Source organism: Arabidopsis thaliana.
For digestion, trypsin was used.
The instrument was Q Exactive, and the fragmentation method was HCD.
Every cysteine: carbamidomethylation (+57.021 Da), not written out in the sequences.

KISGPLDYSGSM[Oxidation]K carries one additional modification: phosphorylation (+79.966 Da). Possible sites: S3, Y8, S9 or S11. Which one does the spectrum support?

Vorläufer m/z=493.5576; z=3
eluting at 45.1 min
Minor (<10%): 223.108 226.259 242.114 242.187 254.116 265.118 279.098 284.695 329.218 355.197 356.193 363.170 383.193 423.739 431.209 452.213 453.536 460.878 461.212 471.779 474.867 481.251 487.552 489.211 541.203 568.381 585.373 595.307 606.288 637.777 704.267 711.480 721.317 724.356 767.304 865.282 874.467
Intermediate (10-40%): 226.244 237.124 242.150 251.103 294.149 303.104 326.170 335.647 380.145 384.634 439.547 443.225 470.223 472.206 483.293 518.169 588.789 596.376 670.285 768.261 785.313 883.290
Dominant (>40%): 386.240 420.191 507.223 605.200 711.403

The assignment to S11 agrees with b9++ at 481.251 and y4+ at 518.169, while the assignment to S9 does not. Agreement with y5++ at 303.104, y4+ at 518.169 and y5+ at 605.200 is found for S11 but not for Y8. There is a fit between b4+ at 386.240, y5+ at 605.200 and b7+ at 711.403 and S11, and none between b4+ at 386.240, y5+ at 605.200 and b7+ at 711.403 and S3. Answer: S11 (KISGPLDYSGS[Phospho]M[Oxidation]K).

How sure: 99%
Annotated peaks: internal YS-CO at 223.108 | internal SGP at 242.114 | b5++ at 242.150 | b2+ at 242.187 | internal YS at 251.103 | y5-H3PO4++ at 254.116 | internal DY at 279.098 | y2+ at 294.149 | y5++ at 303.104 | internal PLD at 326.170 | b3+ at 329.218 | y6-H3PO4++ at 335.647 | internal ISGP at 355.197 | y3-H3PO4+ at 363.170 | internal GPLD at 383.193 | y6++ at 384.634 | b4+ at 386.240 | y4-H3PO4+ at 420.191 | b9++ at 481.251 | b5+ at 483.293 | precursor-H2O+++ at 487.552 | y5-H3PO4+ at 507.223 | y4+ at 518.169 | y5-CH4SO+ at 541.203 | a6+ at 568.381 | b6+ at 596.376 | y5+ at 605.200 | y6-H3PO4+ at 670.285 | y6-CH4SO+ at 704.267 | b7+ at 711.403 | y6+ at 768.261 | y7-H3PO4+ at 785.313 | y7-H2O+ at 865.282 | b8+ at 874.467 | y7+ at 883.290